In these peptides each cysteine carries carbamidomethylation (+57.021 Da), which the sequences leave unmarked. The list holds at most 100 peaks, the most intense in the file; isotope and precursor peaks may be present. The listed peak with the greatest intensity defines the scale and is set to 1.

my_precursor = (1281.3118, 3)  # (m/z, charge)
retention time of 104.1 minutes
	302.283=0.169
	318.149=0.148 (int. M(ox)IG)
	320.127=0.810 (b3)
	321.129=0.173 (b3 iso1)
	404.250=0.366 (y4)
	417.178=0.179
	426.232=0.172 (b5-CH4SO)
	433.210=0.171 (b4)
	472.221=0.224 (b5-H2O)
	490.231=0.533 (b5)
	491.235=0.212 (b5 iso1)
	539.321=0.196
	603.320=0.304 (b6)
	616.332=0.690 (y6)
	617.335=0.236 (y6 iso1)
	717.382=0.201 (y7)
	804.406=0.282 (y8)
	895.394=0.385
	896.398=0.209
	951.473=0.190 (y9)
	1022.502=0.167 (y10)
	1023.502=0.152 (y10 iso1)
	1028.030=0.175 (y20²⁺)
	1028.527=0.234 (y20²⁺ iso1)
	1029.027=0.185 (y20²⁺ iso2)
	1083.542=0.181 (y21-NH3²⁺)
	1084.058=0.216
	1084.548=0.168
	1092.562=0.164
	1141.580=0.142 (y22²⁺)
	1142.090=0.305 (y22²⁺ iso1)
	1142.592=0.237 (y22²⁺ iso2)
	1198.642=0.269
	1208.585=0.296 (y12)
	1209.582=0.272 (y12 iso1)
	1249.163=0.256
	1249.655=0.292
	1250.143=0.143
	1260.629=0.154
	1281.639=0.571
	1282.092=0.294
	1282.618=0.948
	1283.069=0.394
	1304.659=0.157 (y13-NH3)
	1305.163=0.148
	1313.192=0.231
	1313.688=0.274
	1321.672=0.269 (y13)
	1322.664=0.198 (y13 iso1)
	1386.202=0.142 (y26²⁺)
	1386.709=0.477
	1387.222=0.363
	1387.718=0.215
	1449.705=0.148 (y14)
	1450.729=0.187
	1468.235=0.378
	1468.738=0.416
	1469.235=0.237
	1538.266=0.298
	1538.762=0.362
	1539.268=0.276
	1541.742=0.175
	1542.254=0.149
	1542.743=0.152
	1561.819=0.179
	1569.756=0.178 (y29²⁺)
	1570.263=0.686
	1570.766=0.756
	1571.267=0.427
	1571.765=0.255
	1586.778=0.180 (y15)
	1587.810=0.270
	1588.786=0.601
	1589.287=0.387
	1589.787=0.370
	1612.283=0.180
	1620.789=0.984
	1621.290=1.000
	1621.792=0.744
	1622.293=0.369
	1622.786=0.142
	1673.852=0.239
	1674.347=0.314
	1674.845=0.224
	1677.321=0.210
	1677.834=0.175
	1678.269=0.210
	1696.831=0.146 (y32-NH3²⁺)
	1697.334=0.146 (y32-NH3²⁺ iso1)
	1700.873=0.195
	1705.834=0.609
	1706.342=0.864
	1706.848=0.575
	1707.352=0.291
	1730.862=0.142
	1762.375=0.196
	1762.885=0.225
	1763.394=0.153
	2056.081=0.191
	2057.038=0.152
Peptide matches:
1) TAM(ox)IGITGM(ox)YFQTLVQGQGILHQLGEAFSTPDSVAK, confident
PTMs: oxidation on M3 and oxidation on M9
Molecular formula: C170H269N43O54S2
Calculated mass: 3840.9066 Da
Error: +1.8 ppm
Backbone bonds with an ion: 18 of 35
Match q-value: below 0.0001
Protein: Light harvesting complex protein (LHCP31, D7FUR2)
Protein positions: 213-248
Protein's organism: Ectocarpus siliculosus
Precursor neutral mass: 3840.914 Da

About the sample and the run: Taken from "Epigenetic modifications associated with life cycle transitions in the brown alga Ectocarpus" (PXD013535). The sample was obtained from Ectocarpus siliculosus. Sample conditions: strain: Ec32; material: histones from isolated nuclei; extract: acid-extracted histones, SDS-PAGE gel band, protease digest. The protease here was trypsin. MS2 spectra: HCD, acquired on Q Exactive HF-X.